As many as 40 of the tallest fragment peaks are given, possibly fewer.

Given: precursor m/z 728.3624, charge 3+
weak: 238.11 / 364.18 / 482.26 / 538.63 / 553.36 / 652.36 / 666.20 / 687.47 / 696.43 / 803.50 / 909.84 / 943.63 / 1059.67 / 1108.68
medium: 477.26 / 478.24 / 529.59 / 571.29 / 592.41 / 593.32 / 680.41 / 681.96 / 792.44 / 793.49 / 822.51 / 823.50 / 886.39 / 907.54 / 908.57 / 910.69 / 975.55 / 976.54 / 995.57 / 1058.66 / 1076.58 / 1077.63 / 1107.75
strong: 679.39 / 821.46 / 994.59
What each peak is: 364.18 (y3 +HAH) | 477.26 (y4 +L) | 592.41 (y5 +D) | 679.39 (y6 +S) | 792.44 (y7 +L) | 907.54 (y8 +D) | 994.59 (y9 +S) | 681.96 (y13++) | 909.84 (y17++) | 821.46 (b8) | 975.55 (b10 +PG) | 1076.58 (b11 +T) | 538.63 (b11++) | 696.43 (b14++ +LSD) | 910.69 (b18++) | 976.54 (y9-H2O) | 803.50 (b8-H2O) | 687.47 (b14-H2O++) | 822.51 (b8 iso1) | 908.57 (y8 iso1) | 995.57 (y9 iso1) | 1077.63 (b11 iso1)
Best match: AVGHLDDLPGTLSDLSDLHAH (0.99)
Modified residues: none
Precursor error: -0.0 ppm
Share of listed intensity explained: 74%
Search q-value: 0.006
Residues whose order the peaks leave open: A1-H4, L5-L8, P9-G10, H19-H21

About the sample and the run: The biological source of the sample is Ovis aries. Sample conditions: strain: Ile-de-France; material: granulosa cells from preovulatory follicles; fraction: gel band 4. Proteins were digested with trypsin. The measurements were made on LTQ Orbitrap Velos. Fragment masses are of low resolution, good to about 0.5 m/z.